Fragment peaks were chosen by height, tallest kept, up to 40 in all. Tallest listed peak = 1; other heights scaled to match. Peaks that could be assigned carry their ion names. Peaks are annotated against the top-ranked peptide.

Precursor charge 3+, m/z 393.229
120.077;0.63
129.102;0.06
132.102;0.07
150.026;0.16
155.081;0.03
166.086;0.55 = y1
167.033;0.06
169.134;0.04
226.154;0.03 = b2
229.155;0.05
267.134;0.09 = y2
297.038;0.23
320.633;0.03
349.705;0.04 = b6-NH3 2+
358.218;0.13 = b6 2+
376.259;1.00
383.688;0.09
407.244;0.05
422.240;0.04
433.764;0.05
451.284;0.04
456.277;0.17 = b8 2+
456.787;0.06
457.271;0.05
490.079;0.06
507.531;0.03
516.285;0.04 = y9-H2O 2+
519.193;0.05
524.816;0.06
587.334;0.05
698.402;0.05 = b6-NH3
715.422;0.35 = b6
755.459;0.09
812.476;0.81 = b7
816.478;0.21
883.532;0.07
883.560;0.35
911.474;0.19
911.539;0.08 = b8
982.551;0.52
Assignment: KPRYLGPVTF
ID confidence: 99%
Could also be: none
Modifications: none
Formula: C57H88N14O13
Monoisotopic mass: 1176.6655 Da
Bonds covered: 5 of 9
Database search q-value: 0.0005
Protein match: Zinc finger protein 589 (ZNF589, Q86UQ0)
Residues: 28-37
Protein's organism: Homo sapiens
Precursor neutral mass: 1176.665 Da
Residues whose order the peaks leave open: K1-P2, R3-G6

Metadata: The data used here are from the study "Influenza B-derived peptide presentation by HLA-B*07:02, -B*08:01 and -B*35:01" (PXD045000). Organism: Homo sapiens. Sample conditions: strain: C1R.B*07:02; material: B-lymphoblastoid cells; genotype: transfected with HLA-B*07:02; treatment: uninfected; extract: HLA class I peptides immunopurified with W6/32 antibody; fraction: pool 2. Enzyme field: none; sample not digested. Measured on Q Exactive.